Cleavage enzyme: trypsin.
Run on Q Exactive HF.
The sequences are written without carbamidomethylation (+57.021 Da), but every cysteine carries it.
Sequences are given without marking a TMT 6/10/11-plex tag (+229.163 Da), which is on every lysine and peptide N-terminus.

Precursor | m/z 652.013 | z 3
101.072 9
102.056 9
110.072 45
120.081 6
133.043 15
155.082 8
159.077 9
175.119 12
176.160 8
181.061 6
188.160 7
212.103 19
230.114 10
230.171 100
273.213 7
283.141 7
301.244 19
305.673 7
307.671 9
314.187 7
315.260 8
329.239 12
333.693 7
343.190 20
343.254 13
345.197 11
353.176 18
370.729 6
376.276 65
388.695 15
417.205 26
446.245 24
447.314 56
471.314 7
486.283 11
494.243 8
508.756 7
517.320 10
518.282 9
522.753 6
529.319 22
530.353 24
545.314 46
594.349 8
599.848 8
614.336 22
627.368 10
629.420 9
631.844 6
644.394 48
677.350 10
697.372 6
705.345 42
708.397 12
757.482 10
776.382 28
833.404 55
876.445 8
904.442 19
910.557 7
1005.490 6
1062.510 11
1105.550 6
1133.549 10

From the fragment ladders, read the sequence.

Precursor at m/z 652.013 and 3+, hence neutral mass 1953.017 Da.

y series, C-terminal residue first, counted from water plus a proton (19.018):
y1 376.276: +357.258 = K(+229.16)
y2 447.314: +71.038 = A
y3 594.349: +147.035 = M(+15.99)
y4 708.397: +114.048 = N
The last y ion falls 1245.63 short of MH+, which corresponds to an open gap

From the N-terminus, the b series, with one proton (1.007) as its origin:
b1 345.197: +344.190 = D with the terminal +229.16
b2 446.245: +101.048 = T
b3 545.314: +99.069 = V
b4 705.345: +160.031 = C(+57.02)
b5 776.382: +71.037 = A
b6 833.404: +57.022 = G
b7 904.442: +71.038 = A
b8 1005.490: +101.048 = T
b9 1062.510: +57.020 = G
b10 1133.549: +71.039 = A

From b 1133.549, y 708.397 and the neutral mass: 113.09 = L/I

matched_peptide = DTVCAGATGAINM[+15.9949]AK; calculated_mass = 1953.007 Da. These steps cannot tell L from I.

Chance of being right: 0.99
Fragment annotation: 230.17 [cleaved tag], 376.28 [y1], 447.31 [y2], 833.40 [b6], 644.39 [y4-CH4SO], 545.31 [b3], 705.35 [b4], 776.38 [b5], 446.25 [b2], 530.35 [y3-CH4SO], 212.10 [internal-GAT-H2O], 904.44 [b7], 133.04 [immonium C(cam)], 708.40 [y4], 345.20 [b1], 1062.51 [b9], 1133.55 [b10], 757.48 [y5-CH4SO], 517.32 [a3], 230.11 [internal-GAT], 677.35 [a4], 594.35 [y3], 876.45 [a7], 1105.55 [a10], 1005.49 [b8]